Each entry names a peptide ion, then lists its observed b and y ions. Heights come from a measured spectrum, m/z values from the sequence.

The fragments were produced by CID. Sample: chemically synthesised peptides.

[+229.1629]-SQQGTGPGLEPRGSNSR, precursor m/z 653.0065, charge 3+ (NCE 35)
387.20 ... 100 y7²⁺; 445.26 ... 5 b2; 463.23 ... 14 y4; 520.25 ... 14 y5; 573.32 ... 14 b3; 585.30 ... 9 y11²⁺; 613.82 ... 9 y12²⁺; 630.34 ... 9 b4; 692.85 ... 9 y14²⁺; 731.39 ... 14 b5;
747.90 ... 5 b13²⁺; 756.88 ... 32 y15²⁺; 773.40 ... 9 y7; 788.41 ... 18 b6; 820.91 ... 9 y16²⁺; 848.43 ... 5 b15²⁺; 885.46 ... 9 b7; 891.95 ... 18 b16²⁺; 902.44 ... 23 y8; 942.48 ... 9 b8;
1055.57 ... 5 b9; 1184.61 ... 32 b10

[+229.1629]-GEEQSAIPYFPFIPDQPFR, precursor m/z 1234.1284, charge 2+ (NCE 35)
416.23 ... 2 b2; 419.24 ... 1 y3; 545.28 ... 4 b3; 547.30 ... 16 y4; 673.34 ... 6 b4; 759.38 ... 17 y6; 760.37 ... 12 b5; 831.40 ... 36 b6; 872.46 ... 2 y7; 944.49 ... 78 b7;
961.99 ... 1 y16²⁺; 1019.53 ... 1 y8; 1041.54 ... 1 b8; 1116.58 ... 29 y9; 1204.60 ... 10 b9; 1263.65 ... 10 y10; 1351.67 ... 16 b10; 1426.72 ... 2 y11; 1523.77 ... 100 y12; 1595.79 ... 2 b12;
1636.85 ... 9 y13; 1707.89 ... 4 y14; 1708.88 ... 18 b13; 1794.92 ... 4 y15; 1920.96 ... 13 b15; 1922.98 ... 3 y16

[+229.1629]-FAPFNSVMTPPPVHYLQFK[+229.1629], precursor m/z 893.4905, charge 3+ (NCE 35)
376.28 ... 10 y1; 377.24 ... 6 b1; 448.28 ... 15 b2; 464.28 ... 1 y5²⁺; 523.34 ... 10 y2; 532.81 ... 6 y6²⁺; 545.33 ... 1 b3; 582.34 ... 1 y7²⁺; 651.40 ... 11 y3; 679.40 ... 17 y9²⁺;
692.40 ... 9 b4; 727.92 ... 100 y10²⁺; 764.49 ... 19 y4; 778.45 ... 9 y11²⁺; 806.44 ... 9 b5; 843.97 ... 3 y12²⁺; 876.46 ... 19 b14²⁺; 927.55 ... 19 y5; 957.99 ... 13 b15²⁺; 992.54 ... 17 b7;
994.04 ... 9 y15²⁺; 1014.53 ... 9 b16²⁺; 1064.61 ... 12 y6; 1078.56 ... 10 b17²⁺; 1116.10 ... 4 y17²⁺; 1123.58 ... 15 b8; 1152.10 ... 7 b18²⁺; 1163.68 ... 2 y7; 1224.63 ... 63 b9; 1260.73 ... 15 y8;
1357.78 ... 21 y9; 1454.84 ... 26 y10; 1555.88 ... 3 y11; 1614.86 ... 2 b13; 1686.92 ... 1 y12

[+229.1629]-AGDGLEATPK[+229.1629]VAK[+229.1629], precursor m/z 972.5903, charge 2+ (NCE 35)
301.21 ... 3 b1; 358.23 ... 4 b2; 376.28 ... 13 y1; 447.31 ... 5 y2; 473.26 ... 100 b3; 530.28 ... 4 b4; 546.38 ... 3 y3; 551.37 ... 3 y6²⁺; 586.89 ... 5 y7²⁺; 643.36 ... 14 b5;
651.41 ... 3 y8²⁺; 699.90 ... 8 b10²⁺; 707.96 ... 3 y9²⁺; 736.47 ... 66 y10²⁺; 772.40 ... 19 b6; 784.96 ... 19 b12²⁺; 793.98 ... 16 y11²⁺; 822.49 ... 15 y12²⁺; 843.44 ... 12 b7; 903.64 ... 7 y4;
944.49 ... 43 b8; 1000.69 ... 47 y5; 1101.74 ... 15 y6; 1172.78 ... 34 y7; 1301.82 ... 8 y8; 1398.80 ... 2 b10; 1414.90 ... 2 y9; 1471.92 ... 99 y10; 1497.87 ... 8 b11; 1568.90 ... 5 b12;
1586.95 ... 2 y11; 1643.97 ... 9 y12

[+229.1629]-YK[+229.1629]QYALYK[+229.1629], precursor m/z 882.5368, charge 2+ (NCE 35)
376.28 ... 84 y1; 393.23 ... 6 b1; 443.77 ... 3 y5²⁺; 521.31 ... 10 b4²⁺; 539.34 ... 100 y2; 556.83 ... 4 b5²⁺; 613.37 ... 27 b6²⁺; 652.42 ... 61 y3; 686.42 ... 57 y7²⁺; 694.90 ... 34 b7²⁺;
723.46 ... 60 y4; 750.49 ... 30 b2; 878.55 ... 17 b3; 886.52 ... 25 y5; 1014.58 ... 30 y6; 1041.61 ... 49 b4; 1112.65 ... 86 b5; 1225.73 ... 81 b6; 1371.84 ... 33 y7; 1388.80 ... 81 b7